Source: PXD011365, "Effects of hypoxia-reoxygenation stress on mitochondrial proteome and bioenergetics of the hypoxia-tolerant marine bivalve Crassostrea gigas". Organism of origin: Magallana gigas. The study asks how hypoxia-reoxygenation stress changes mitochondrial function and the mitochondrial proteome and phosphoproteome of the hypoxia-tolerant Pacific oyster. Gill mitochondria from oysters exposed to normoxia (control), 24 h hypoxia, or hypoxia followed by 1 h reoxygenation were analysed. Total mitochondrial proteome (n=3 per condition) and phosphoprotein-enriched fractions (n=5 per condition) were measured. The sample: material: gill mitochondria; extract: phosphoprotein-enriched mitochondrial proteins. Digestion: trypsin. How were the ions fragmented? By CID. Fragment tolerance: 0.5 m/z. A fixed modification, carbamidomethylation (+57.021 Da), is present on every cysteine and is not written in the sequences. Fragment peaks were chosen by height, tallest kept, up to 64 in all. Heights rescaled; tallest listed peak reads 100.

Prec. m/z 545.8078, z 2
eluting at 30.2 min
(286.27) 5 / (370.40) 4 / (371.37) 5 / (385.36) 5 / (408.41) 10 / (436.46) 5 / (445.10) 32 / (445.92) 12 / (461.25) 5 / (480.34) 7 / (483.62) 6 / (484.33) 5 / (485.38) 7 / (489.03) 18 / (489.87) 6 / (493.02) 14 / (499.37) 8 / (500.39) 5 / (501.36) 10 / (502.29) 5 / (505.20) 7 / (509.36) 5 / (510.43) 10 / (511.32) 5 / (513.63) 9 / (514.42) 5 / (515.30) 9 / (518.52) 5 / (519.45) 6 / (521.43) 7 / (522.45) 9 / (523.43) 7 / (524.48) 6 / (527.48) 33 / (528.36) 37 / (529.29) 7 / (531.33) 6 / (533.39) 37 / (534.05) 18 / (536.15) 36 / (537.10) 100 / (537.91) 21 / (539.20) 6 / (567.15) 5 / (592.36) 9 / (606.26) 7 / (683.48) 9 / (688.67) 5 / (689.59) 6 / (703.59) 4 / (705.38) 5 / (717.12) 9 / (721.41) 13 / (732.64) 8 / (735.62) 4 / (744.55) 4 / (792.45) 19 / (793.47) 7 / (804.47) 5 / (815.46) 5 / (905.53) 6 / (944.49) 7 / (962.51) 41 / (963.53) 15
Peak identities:
y4 408.41
y6 +AI 592.36
y7 +E 721.41
y8 +A 792.45
y9 +I 905.53
y10 +G 962.51
b4 370.40
b5 +E 499.37
b7 +AI 683.48
precursor-H2O^2+ 537.10
y8 iso1 793.47
y10 iso1 963.53
Proposed sequence: KGIAEAISSSK (prob. 99%)
PTMs: none
Error: -1.8 ppm
Intensity explained: 32%
Bond coverage: 6 of 10
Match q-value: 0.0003
Measured neutral mass: 1089.601 Da